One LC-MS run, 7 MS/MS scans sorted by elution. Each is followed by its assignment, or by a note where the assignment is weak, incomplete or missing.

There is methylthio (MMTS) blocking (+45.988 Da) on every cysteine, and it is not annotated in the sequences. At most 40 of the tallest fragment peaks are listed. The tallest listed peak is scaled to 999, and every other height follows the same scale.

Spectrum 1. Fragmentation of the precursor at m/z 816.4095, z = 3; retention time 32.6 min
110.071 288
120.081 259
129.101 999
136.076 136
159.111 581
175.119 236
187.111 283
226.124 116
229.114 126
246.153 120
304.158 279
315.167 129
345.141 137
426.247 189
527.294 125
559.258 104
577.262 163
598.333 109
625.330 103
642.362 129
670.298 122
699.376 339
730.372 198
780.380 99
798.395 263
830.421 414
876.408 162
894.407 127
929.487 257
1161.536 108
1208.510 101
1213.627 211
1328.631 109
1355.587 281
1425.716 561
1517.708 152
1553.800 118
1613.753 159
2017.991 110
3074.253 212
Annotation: 1425.72 (y14+) | 830.42 (y8+) | 699.38 (y7+) | 120.08 (Imm-F) | 929.49 (y9+) | 175.12 (y1+) | 1213.63 (y12+) | 426.25 (y4+) | 577.26 (b5+) | 894.41 (b8+) | 527.29 (y5+) | 1553.80 (y15+) | 2017.99 (y19+) | 598.33 (y6+) | 559.26 (b5-H2O+)
Peptide call: ADDKFMSVKPN(+0.98)GQVVMTATPPGR (prob. 0.95)
Modified residues: deamidation on N11
Explained intensity: 38%
Bond coverage: 12 of 22
Residues the ladder does not order: A1-K4, M6-V8, P10-N11, G12-V14, P20-G22

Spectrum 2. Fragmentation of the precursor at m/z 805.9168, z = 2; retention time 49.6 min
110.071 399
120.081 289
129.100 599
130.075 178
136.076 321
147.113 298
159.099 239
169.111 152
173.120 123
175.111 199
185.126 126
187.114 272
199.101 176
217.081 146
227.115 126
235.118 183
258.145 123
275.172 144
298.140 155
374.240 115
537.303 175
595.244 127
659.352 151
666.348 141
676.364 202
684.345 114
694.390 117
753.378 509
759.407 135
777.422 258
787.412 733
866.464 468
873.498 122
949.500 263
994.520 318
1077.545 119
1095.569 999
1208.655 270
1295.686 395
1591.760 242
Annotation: 1095.57 (y9+) | 753.38 (y6+) | 866.46 (y7+) | 1295.69 (y11+) | 136.08 (Imm-Y) | 994.52 (y8+) | 147.11 (y1+) | 1208.66 (y10+) | 537.30 (y4+) | 298.14 (b3-H2O+) | 217.08 (internal SE) | 275.17 (y2+) | 666.35 (y5+) | 258.15 (y2-NH3+) | 374.24 (y3+)
Peptide call: VSESLTQLSEYVQK (prob. 0.75)

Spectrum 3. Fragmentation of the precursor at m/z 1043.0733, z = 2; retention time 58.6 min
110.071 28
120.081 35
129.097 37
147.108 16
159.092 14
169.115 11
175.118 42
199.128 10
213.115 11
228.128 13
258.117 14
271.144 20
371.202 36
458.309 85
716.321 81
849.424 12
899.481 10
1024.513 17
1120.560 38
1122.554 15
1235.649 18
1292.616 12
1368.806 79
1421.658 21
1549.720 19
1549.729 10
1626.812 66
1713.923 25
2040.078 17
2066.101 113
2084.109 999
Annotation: 2084.11 (parent+) | 458.31 (y4+) | 716.32 (b6+) | 1368.81 (y12+) | 1626.81 (b14+) | 175.12 (y1+) | 371.20 (b3+) | 110.07 (Imm-H) | 1713.92 (y15+) | 1235.65 (b11+) | 1122.55 (b10+)
Peptide call: RVDTEDGHVIIYIDGLIR selected as M+1 (prob. 0.90)
Modified residues: none
Explained intensity: 77%
Bond coverage: 6 of 17
Residues the ladder does not order: R1-D3, T4-D6, G7-I10, Y12-D14, G15-I17

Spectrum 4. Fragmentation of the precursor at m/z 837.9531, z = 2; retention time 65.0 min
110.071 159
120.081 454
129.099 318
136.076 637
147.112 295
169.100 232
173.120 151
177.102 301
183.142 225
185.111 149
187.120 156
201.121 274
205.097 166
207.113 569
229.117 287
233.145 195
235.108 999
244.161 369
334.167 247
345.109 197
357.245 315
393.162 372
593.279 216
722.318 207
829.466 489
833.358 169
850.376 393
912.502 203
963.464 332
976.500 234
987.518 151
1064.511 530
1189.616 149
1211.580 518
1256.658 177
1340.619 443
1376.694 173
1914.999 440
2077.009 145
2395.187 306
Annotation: 829.47 (y7+) | 357.25 (y3+) | 147.11 (y1+) | 976.50 (y8+) | 169.10 (b2-H2O+) | 912.50 (y8-CH4SO+) | 1189.62 (y10+)
Peptide call: VSLGQNVM(+15.99)PICLPLK selected as M+1 (prob. 0.80)

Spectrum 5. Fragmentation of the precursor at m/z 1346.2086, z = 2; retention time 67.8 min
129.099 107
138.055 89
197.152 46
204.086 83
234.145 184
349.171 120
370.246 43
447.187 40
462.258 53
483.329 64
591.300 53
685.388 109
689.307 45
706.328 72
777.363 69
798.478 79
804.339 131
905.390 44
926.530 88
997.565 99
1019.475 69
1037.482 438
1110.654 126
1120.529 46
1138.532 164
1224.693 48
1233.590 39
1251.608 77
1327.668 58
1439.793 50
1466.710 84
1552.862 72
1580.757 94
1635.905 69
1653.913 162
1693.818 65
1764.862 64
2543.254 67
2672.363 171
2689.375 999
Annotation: 1037.48 (y9+) | 234.15 (y2+) | 1138.53 (y10+) | 1653.91 (b15+) | 1110.65 (b10+) | 349.17 (y3+) | 685.39 (b6+) | 997.57 (b9+) | 1580.76 (y14+) | 926.53 (b8+) | 1466.71 (y13+) | 798.48 (b7+) | 1251.61 (y11+) | 706.33 (y6+) | 1552.86 (b14+) | 777.36 (y7+) | 1635.91 (b15-H2O+) | 1019.48 (y9-H2O+) | 1693.82 (y15+) | 1764.86 (y16+) | 483.33 (b4+) | 462.26 (y4+) | 591.30 (y5+) | 1439.79 (b13+) | 1224.69 (b11+) | 1120.53 (y10-H2O+) | 689.31 (y6-NH3+) | 370.25 (b3+) | 447.19 (internal PYAD) | 1233.59 (y11-H2O+)
Peptide call: KQLLSDLQALNSQLTPYADELN(+0.98)SK selected as M+1 (prob. 0.90)
Modified residues: deamidation on N22
Explained intensity: 61%
Bond coverage: 17 of 23
Residues the ladder does not order: K1-L3, S5-D6, S12-Q13, P16-Y17, S23-K24

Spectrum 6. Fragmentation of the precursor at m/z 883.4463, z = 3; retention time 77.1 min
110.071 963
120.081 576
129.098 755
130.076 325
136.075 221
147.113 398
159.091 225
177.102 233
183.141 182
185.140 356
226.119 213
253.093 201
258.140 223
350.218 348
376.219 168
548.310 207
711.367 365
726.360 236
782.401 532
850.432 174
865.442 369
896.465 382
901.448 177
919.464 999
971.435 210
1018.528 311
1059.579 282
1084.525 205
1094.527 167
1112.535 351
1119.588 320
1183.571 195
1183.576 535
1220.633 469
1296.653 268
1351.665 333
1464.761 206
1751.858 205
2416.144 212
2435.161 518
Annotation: 919.46 (y8+) | 110.07 (Imm-H) | 120.08 (Imm-F) | 1183.58 (b11+) | 782.40 (y7+) | 2435.16 (y22+) | 1220.63 (y11+) | 147.11 (y1+) | 896.47 (b8+) | 711.37 (y6+) | 1112.54 (b10+) | 350.22 (b3+) | 1351.67 (y12+) | 1119.59 (y10+) | 1018.53 (y9+) | 1296.65 (b12+) | 726.36 (b6+) | 258.14 (y2-NH3+) | 136.08 (Imm-Y) | 548.31 (y5+) | 1464.76 (y13+) | 1751.86 (y16+) | 253.09 (internal HD) | 901.45 (y8-H2O+) | 376.22 (y3+) | 1094.53 (b10-H2O+)
Peptide call: VIHDNFGISEALMTTVHAYTATQK selected as M+1 (prob. 0.99)
Modified residues: none
Explained intensity: 71%
Bond coverage: 16 of 23
Residues the ladder does not order: V1-I2, D4-F6, G7-I8, S9-E10, T20-A21, T22-Q23

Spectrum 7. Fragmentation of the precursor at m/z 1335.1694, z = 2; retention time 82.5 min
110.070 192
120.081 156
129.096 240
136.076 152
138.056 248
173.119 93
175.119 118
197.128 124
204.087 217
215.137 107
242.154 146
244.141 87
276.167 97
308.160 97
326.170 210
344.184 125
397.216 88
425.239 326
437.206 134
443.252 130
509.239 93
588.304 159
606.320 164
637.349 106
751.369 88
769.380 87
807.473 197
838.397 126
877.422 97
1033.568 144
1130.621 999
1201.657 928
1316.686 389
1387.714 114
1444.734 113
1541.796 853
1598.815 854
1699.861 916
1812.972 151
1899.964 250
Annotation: 1130.62 (y10+) | 1201.66 (y11+) | 1699.86 (y17+) | 1598.82 (y16+) | 1541.80 (y15+) | 1316.69 (y12+) | 425.24 (b4-H2O+) | 1899.96 (y19+) | 326.17 (b3-H2O+) | 807.47 (y7+) | 606.32 (b5+) | 588.30 (b5-H2O+) | 120.08 (Imm-F) | 136.08 (Imm-Y) | 1812.97 (y18+) | 1033.57 (y9+) | 443.25 (b4+) | 838.40 (b7-H2O+) | 344.18 (b3+) | 175.12 (y1+) | 1387.71 (y13+) | 1444.73 (y14+) | 215.14 (a2+) | 276.17 (y2+) | 509.24 (internal PGADAP) | 751.37 (b6-H2O+) | 769.38 (b6+)
Peptide call: EITVYYSITGPGADAPPEGLFTITR selected as M+1 (prob. 0.99)
Modified residues: none
Explained intensity: 81%
Bond coverage: 17 of 24
Residues the ladder does not order: E1-T3, P17-E18, G19-I23

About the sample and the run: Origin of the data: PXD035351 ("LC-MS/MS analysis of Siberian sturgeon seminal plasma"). Organism(s): Acipenser baerii. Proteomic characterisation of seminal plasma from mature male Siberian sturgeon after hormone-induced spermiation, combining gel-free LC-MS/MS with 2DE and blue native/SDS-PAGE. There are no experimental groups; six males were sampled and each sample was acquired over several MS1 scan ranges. Experimental condition: material: seminal plasma; treatment: LH-RH injection. Digestion was done with trypsin. Note that the instrument was Orbitrap Exploris 480.